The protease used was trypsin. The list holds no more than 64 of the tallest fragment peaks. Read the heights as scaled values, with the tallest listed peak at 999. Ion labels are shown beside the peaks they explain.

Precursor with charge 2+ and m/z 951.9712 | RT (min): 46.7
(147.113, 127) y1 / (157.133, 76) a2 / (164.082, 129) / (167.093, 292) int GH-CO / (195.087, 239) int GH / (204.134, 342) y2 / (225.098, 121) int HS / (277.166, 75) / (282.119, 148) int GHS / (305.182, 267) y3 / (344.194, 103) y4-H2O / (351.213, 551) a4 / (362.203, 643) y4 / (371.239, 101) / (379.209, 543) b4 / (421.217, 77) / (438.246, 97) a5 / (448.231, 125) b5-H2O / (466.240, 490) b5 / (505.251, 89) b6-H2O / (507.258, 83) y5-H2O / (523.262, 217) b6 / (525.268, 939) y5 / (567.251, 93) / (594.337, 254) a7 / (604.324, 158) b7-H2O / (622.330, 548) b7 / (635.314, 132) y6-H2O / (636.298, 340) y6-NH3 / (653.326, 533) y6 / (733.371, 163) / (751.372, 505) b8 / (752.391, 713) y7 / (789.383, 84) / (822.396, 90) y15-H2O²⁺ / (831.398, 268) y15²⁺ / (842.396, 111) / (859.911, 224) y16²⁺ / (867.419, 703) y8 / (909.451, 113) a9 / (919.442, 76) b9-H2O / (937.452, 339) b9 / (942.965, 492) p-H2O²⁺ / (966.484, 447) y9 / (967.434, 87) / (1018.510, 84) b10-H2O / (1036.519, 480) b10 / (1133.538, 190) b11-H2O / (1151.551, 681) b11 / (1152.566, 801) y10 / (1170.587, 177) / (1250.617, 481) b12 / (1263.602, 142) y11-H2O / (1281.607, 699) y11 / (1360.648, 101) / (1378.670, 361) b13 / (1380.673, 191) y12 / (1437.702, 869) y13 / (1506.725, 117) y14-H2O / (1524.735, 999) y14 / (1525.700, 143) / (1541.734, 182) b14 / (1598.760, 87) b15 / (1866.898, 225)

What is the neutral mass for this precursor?
1901.928 Da, found by subtracting 1.00728 from the m/z and multiplying the difference by 2.

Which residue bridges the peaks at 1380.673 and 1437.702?
The interval measures 57.029 and matches glycine (G), residue mass 57.021.

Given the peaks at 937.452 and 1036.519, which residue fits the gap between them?
The separation is 99.067, consistent with valine (V) at residue mass 99.068.

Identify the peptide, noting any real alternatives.
ALGHSGVEWVDVQYGTGK [99%]

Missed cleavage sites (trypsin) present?
No missed cleavages.

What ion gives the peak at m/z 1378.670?
The peak at m/z 1378.670 is the ion b13, which here means the first 13 residues (ALGHSGVEWVDVQ), charge 1+.